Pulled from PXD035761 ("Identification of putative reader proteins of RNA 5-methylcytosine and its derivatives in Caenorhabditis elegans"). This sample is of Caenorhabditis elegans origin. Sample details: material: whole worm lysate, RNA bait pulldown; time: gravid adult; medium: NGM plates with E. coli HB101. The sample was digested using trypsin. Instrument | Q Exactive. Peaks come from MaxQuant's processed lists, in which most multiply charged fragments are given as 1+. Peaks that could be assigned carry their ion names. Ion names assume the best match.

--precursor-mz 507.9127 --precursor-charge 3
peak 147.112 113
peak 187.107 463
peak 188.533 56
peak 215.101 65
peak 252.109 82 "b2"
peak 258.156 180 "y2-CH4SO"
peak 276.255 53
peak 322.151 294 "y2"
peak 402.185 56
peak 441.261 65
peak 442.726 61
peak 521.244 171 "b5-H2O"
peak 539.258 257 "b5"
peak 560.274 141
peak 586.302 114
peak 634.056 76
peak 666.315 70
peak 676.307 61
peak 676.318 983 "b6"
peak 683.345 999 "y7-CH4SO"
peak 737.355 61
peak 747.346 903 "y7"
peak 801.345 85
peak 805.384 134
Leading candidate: NHSSIHVPGVGDM(ox)R
Estimated probability: 90%
Alternative assignments: none
Formula: C62H100N22O21S
Theoretical neutral mass: 1520.7154 Da
Mass error: +0.6 ppm
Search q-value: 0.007
Measured neutral mass: 1520.716 Da
Stretches of unproven order: N1-H2, S3-I5, P8-D12, M13-R14